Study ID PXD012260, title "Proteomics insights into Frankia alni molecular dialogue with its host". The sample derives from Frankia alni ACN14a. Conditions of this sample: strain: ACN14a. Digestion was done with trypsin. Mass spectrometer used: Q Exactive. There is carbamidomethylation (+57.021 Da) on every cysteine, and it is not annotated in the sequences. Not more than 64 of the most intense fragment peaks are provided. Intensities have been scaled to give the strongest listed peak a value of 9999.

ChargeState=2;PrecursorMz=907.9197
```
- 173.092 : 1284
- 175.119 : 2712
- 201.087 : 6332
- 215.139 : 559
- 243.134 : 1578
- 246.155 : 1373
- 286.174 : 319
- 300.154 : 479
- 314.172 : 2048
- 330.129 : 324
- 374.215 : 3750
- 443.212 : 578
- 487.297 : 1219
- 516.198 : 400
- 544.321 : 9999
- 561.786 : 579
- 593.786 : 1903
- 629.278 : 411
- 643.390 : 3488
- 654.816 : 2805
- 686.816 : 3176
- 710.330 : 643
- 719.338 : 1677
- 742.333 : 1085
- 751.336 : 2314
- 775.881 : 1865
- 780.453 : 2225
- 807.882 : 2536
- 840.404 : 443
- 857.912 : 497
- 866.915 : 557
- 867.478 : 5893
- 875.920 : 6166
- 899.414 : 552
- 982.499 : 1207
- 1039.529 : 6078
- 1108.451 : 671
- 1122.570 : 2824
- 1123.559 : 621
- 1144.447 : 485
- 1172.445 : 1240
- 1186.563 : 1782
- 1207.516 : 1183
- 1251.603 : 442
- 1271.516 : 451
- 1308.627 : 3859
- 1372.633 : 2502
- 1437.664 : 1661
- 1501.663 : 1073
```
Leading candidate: AEIEGEM[Oxidation]GDSHVGLQAR
Probability correct: 0.99
Calculated mass: 1813.8265 Da
Precursor error: -0.9 ppm
Cleavages seen: 14 of 16
Organism: Frankia alni
Precursor neutral mass: 1813.825 Da
Matched peaks:
- 173.092: a2
- 175.119: y1
- 201.087: b2
- 215.139: EI-CO internal
- 243.134: EI internal
- 246.155: y2
- 286.174: a3
- 300.154: IEG internal
- 314.172: b3
- 374.215: y3
- 443.212: b4
- 487.297: y4
- 544.321: y5
- 561.786: y11-CH4SO++
- 593.786: y11++
- 629.278: b6
- 643.390: y6
- 654.816: y13-CH4SO++
- 686.816: y13++
- 719.338: y14-CH4SO++
- 742.333: y14-H2O++
- 751.336: y14++
- 775.881: y15-CH4SO++
- 780.453: y7
- 807.882: y15++
- 867.478: y8
- 875.920: precursor-CH4SO++
- 899.414: precursor-NH3++
- 982.499: y9
- 1039.529: y10
- 1108.451: b11-CH4SO
- 1122.570: y11-CH4SO
- 1172.445: b11
- 1186.563: y11
- 1207.516: b12-CH4SO
- 1251.603: y12-CH4SO
- 1271.516: b12
- 1308.627: y13-CH4SO
- 1372.633: y13
- 1437.664: y14-CH4SO
- 1501.663: y14